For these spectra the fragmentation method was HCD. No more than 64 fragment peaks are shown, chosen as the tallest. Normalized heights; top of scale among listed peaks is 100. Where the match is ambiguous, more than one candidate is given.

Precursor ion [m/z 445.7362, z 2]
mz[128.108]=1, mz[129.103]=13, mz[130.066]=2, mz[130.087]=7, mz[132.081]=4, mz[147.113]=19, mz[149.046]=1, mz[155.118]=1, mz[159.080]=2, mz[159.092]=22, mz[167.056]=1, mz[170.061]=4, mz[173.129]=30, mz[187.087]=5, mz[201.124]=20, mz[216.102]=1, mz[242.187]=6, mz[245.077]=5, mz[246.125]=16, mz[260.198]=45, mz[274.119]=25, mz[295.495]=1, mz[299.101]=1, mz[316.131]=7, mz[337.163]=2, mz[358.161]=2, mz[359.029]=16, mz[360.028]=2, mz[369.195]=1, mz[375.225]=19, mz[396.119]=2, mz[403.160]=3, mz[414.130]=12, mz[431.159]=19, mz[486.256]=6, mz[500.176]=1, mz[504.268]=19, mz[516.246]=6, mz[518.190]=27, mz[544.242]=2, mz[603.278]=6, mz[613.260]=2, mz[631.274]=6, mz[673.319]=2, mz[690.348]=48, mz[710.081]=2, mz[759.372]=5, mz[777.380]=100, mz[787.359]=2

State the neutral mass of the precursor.
Multiplying (m/z − 1.00728) by 2 gives a neutral mass of 889.458 Da.

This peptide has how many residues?
It contains 7 residues.

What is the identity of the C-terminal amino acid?
That is lysine (K).

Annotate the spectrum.
147.113 [y1], 260.198 [y2], 375.225 [y3], 504.268 [y4], 690.348 [y5], 777.380 [y6], 201.124 [b2], 516.246 [b4], 631.274 [b5], 129.103 [y1-H2O], 130.087 [y1-NH3], 242.187 [y2-H2O], 486.256 [y4-H2O], 673.319 [y5-NH3], 337.163 [y5-NH3++], 759.372 [y6-H2O], 369.195 [b3-H2O], 613.260 [b5-H2O], 173.129 [a2], 603.278 [a5], 245.077 [int(ED)], 246.125 [int(SW-CO)], 274.119 [int(SW)], 316.131 [int(WE)], 358.161 [int(EDI)], 403.160 [int(SWE)], 431.159 [int(WED)], 518.190 [int(SWED)], 544.242 [int(WEDI)], 159.092 [W immonium]

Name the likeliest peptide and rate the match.
1. ISWEDIK - 0.99